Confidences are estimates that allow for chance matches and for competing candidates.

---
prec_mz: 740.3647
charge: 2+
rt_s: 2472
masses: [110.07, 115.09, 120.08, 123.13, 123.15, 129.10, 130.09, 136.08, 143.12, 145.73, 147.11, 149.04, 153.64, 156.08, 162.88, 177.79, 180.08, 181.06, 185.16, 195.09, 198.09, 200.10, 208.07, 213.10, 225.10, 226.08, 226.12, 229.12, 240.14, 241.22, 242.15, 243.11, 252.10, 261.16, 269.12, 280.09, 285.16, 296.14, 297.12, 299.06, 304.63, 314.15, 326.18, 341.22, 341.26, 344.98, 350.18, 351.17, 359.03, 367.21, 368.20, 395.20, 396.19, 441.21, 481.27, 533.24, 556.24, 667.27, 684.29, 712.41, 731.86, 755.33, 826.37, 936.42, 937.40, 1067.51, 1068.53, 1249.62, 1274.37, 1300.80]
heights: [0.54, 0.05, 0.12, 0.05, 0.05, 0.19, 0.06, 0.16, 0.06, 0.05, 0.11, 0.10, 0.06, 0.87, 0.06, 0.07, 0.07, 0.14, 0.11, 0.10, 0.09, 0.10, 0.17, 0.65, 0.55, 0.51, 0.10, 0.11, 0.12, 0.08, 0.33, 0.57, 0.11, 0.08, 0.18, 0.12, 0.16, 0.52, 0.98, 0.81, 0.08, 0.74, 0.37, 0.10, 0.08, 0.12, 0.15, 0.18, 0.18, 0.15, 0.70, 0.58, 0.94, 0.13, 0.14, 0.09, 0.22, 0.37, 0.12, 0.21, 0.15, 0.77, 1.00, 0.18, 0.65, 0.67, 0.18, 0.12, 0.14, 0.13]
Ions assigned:
826.37  y8
297.12  b3-NH3
396.19  b4-NH3
156.08  y1
755.33  y7
314.15  b3
1067.51  y10
937.40  y9-NH3
213.10  y2
395.20  b4-H2O
243.11  b2
225.10  b2-H2O
110.07  immonium H
296.14  b3-H2O
226.08  b2-NH3
667.27  y6-NH3
326.18  y3
242.15  internal-LQ
556.24  y5
936.42  y9-H2O
285.16  internal-NAV
731.86  p-NH3^2
441.21  y4
1249.62  b12-H2O
684.29  y6
229.12  internal-DL
195.09  y2-H2O
341.22  internal-VLQ
200.10  internal-QA
Peptide call: QNAVLQAAQDDLGH - very strong, 99%
Modifications: none
Elemental formula: C61H98N20O23
Precursor error: +2.3 ppm
Share of listed intensity explained: 69%
Cleavages seen: 11 of 13
Taxon: Homo sapiens
Precursor neutral mass: 1478.715 Da

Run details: The sample material stems from Homo sapiens. Which fragmentation method? HCD.